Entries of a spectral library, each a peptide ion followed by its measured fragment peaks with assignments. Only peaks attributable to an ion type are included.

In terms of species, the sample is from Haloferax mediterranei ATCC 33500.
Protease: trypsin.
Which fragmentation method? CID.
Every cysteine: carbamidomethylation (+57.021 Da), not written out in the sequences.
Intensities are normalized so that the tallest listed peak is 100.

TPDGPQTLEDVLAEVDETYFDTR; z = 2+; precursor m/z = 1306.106
(276.165 100) (y2+)
(1297.081 30) (precursor-H2O++)
(1345.586 24) (y11+)
(70.063 23) (P immonium)
(391.197 21) (y3+)
(1046.443 21) (y8+)
(1266.614 20) (b12+)
(1297.610 19) (precursor-NH3++)
(538.257 18) (y4+)
(810.393 17) (b8+)
(1274.553 16) (y10+)
(1054.479 15) (b10+)
(701.321 15) (y5+)
(1458.682 14) (y12+)
(371.156 13) (b4+)
(931.414 12) (y7+)
(74.059 12) (a1+)
(199.106 11) (b2+)
(939.442 11) (b9+)
(102.054 10) (E immonium)
(1557.712 10) (y13+)
(1153.516 10) (b11+)
(1466.683 10) (b14+)
(1145.505 10) (y9+)
(792.389 9) (b8-H2O+)
(1565.763 7) (b15+)
(1672.771 7) (y14+)
(679.295 7) (b7-H2O+)
(314.132 6) (b3+)
(596.274 6) (b6+)
(697.314 6) (b7+)
(353.142 6) (b4-H2O+)
Confidence in the match: firm